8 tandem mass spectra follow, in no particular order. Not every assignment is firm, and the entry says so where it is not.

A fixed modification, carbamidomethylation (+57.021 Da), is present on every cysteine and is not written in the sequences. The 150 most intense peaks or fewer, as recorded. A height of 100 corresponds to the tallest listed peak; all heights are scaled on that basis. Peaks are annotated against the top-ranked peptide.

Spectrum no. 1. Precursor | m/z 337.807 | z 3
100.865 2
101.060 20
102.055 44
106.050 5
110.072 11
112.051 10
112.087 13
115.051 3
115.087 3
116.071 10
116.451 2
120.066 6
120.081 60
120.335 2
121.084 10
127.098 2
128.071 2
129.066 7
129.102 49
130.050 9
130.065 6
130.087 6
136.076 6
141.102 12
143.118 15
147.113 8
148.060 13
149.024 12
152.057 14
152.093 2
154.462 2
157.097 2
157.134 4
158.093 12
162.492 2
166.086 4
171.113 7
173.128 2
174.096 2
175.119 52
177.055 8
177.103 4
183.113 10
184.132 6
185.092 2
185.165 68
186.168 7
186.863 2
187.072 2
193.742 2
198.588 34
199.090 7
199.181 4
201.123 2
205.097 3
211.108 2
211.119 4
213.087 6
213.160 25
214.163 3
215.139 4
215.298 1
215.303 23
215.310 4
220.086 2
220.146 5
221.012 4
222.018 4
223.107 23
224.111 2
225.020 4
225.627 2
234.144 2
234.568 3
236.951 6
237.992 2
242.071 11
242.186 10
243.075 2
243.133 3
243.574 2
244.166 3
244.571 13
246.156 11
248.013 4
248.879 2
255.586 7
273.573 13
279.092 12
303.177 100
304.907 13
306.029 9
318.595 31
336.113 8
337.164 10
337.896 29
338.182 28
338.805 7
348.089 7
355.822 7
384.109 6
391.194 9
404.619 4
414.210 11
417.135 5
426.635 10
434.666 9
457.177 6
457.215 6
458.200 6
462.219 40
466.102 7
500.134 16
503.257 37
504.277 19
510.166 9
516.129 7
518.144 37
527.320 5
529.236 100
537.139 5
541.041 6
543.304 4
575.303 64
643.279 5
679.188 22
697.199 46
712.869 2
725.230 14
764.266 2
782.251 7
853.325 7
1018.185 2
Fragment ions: no assignments
Candidate: unidentified
Measured neutral mass: 1010.399 Da

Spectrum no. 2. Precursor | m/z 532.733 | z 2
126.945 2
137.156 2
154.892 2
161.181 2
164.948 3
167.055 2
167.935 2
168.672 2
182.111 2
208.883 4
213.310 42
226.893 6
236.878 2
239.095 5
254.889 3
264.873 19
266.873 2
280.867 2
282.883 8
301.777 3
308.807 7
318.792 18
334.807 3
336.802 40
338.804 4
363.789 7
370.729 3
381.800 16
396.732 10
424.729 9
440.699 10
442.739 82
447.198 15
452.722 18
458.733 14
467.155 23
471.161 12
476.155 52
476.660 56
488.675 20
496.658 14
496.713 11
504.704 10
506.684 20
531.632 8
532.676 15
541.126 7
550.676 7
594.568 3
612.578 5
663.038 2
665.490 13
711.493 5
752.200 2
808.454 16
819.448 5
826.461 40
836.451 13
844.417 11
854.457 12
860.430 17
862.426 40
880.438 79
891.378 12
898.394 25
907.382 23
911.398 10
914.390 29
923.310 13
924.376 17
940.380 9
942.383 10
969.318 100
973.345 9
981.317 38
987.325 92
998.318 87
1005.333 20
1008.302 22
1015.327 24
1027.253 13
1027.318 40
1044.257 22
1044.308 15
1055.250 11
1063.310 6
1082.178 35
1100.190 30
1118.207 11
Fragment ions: no assignments
Candidate: no reliable match
Measured neutral mass: 1063.451 Da

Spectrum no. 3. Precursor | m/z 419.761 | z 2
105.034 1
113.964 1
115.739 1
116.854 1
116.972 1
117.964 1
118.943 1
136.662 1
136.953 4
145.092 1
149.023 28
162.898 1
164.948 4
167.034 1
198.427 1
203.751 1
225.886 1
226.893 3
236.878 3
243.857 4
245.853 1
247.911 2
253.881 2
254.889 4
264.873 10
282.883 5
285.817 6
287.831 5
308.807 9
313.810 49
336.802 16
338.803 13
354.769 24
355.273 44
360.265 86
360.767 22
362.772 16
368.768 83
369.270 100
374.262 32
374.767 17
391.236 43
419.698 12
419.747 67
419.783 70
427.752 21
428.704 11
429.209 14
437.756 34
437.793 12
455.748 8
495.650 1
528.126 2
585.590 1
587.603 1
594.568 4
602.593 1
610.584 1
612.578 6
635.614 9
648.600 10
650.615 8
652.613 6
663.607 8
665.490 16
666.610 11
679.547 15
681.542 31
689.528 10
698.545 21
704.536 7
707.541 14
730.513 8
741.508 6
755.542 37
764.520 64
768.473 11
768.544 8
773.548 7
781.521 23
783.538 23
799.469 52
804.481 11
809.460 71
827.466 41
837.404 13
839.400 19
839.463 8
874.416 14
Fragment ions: no assignments
Candidate: not identified
Measured neutral mass: 837.507 Da

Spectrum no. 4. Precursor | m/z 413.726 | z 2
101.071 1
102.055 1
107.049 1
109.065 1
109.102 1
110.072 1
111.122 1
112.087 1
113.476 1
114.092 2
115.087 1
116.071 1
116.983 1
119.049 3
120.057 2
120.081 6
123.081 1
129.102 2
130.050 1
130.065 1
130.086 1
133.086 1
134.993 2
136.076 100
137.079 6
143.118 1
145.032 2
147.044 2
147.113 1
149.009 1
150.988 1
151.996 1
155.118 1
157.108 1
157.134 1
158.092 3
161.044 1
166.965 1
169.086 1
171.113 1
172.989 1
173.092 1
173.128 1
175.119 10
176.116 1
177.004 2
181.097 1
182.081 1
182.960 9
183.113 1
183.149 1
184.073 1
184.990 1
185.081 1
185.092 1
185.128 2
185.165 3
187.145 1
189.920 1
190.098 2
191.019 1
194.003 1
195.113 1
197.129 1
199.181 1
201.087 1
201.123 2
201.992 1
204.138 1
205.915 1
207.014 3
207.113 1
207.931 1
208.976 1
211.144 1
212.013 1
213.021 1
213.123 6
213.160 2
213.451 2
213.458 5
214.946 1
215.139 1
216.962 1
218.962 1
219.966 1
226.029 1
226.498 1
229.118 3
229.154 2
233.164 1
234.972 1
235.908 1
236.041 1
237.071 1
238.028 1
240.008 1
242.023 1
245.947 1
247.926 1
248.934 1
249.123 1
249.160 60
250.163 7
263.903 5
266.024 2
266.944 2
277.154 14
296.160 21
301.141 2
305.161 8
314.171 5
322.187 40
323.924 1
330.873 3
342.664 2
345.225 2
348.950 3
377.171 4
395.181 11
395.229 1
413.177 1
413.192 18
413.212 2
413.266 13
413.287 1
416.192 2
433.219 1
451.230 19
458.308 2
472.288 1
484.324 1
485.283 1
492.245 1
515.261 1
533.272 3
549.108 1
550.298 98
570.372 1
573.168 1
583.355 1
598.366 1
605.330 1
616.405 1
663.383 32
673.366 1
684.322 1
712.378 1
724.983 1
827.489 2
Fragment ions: no assignments
Candidate: none found
Measured neutral mass: 825.437 Da

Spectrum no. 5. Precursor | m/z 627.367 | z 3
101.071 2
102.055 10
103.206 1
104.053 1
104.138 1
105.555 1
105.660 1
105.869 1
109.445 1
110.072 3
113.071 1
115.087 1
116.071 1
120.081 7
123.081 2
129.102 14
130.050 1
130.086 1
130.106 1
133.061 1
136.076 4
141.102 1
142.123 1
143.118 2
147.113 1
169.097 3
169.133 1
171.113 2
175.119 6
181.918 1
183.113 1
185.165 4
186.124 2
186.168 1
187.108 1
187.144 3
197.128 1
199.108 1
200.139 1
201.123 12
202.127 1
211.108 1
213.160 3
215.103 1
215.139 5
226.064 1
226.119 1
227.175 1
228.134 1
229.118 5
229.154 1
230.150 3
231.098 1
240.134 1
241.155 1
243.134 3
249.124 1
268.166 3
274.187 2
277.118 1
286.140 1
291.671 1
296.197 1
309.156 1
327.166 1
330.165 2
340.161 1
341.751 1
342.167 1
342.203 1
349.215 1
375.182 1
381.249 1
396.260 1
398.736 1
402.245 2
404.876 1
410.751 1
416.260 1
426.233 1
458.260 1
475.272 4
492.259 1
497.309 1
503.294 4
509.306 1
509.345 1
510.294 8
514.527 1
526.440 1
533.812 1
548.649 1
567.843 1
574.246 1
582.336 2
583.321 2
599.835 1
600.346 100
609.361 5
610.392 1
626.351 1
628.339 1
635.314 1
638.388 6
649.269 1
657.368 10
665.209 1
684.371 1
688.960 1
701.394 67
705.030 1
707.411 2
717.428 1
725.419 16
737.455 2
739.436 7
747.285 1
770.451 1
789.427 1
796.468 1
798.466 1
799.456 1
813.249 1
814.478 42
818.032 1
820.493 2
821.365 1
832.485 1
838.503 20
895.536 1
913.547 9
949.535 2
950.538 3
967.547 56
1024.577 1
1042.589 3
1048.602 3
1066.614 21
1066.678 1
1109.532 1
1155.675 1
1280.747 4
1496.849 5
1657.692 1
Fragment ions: no assignments
Candidate: unidentified
Measured neutral mass: 1879.079 Da

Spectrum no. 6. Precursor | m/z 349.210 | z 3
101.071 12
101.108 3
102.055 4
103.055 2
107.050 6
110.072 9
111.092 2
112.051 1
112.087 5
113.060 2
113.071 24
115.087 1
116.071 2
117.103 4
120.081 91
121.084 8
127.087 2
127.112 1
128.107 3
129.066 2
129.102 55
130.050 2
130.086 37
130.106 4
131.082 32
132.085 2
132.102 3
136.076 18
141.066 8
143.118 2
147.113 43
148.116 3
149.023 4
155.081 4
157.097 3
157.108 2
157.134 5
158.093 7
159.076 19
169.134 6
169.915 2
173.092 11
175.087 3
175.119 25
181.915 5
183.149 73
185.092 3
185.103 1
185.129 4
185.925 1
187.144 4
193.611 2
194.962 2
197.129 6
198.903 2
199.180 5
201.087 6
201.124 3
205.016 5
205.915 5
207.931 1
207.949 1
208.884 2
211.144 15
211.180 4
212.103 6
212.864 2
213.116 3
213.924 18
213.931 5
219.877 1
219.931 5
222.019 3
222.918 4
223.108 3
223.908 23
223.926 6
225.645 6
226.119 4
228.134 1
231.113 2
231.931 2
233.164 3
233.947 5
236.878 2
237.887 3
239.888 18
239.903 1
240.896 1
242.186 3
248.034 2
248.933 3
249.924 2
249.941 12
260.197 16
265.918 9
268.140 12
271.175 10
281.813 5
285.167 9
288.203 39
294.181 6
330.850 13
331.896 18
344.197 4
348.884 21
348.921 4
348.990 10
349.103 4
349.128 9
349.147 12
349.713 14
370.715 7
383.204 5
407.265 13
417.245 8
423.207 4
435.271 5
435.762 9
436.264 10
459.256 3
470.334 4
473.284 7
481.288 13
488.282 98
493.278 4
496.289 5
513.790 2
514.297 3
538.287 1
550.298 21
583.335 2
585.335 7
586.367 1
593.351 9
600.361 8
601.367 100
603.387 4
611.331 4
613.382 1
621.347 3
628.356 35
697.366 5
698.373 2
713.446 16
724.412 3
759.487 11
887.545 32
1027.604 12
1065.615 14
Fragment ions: y1 147.113 | y2 260.197 | y3 407.265 | y5 603.387 | y6 759.487 | y7 887.545 | b2 159.076 | y1-18 129.102 | y1-17 130.086 | y2-18 242.186 | y7-17(2+) 435.762 | b2-18 141.066 | b4-18(2+) 213.116 | b6-18 621.347 | a2 131.082 | int PVF 344.197 | int QRPV 481.288 | Imm-Q 101.071 | Imm-K 101.108 | Imm-R-17 112.087 | Imm-F 120.081 | Imm-F 13C 121.084 | y1-18 13C 130.106 | a2 13C 132.085 | y1 13C 148.116
Candidate: GTQRPVFLK
Est. probability: 0.95
Modifications: none
Bond coverage: 6 of 8
Measured neutral mass: 1044.608 Da
Order taken from the database: G1-T2, P5-V6

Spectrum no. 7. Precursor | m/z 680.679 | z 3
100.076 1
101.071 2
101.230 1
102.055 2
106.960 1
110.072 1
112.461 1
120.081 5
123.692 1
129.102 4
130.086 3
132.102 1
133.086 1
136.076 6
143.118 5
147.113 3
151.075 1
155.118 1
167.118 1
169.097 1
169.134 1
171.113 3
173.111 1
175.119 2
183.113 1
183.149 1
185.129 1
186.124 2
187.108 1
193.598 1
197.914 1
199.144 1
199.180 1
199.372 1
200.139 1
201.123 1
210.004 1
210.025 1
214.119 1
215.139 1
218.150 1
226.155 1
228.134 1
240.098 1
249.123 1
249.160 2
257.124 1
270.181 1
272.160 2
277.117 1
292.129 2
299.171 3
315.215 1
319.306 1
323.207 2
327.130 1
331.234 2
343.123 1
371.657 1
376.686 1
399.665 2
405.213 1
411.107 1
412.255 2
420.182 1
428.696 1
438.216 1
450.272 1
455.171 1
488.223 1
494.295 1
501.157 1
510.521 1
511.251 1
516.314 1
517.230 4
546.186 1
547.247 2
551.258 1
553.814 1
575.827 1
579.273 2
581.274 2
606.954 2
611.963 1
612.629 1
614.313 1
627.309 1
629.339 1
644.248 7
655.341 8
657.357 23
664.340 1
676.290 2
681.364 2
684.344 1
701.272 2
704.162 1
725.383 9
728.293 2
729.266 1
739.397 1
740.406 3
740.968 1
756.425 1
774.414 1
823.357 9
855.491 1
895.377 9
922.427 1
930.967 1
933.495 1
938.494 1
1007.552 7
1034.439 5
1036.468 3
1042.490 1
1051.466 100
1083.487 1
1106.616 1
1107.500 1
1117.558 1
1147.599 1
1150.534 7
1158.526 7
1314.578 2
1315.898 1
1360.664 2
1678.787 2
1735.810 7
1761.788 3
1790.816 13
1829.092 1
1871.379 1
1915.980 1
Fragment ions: no assignments
Candidate: unassigned
Measured neutral mass: 2039.015 Da

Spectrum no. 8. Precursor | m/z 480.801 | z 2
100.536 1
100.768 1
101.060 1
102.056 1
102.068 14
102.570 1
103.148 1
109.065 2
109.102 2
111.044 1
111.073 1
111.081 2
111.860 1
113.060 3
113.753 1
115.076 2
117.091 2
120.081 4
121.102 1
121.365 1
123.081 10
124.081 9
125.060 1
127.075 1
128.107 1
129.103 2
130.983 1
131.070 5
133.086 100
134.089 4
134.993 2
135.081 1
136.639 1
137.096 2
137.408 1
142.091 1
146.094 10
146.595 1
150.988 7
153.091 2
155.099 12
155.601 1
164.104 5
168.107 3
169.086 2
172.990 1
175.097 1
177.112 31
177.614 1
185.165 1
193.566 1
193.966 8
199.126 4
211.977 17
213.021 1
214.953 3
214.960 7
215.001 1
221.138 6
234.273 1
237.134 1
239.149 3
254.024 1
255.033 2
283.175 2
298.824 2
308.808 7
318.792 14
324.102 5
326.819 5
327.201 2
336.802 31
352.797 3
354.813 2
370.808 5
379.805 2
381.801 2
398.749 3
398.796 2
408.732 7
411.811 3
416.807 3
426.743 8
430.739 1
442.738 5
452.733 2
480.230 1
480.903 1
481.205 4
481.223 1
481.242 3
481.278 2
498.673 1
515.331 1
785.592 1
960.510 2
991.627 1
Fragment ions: no assignments
Candidate: unidentified
Measured neutral mass: 959.587 Da

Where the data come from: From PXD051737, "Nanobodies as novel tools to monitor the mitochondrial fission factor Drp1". Source species: Homo sapiens. Digestion enzyme: trypsin. Which instrument? Q Exactive HF. Fragments with a clear isotope pattern were recalculated as singly charged ions.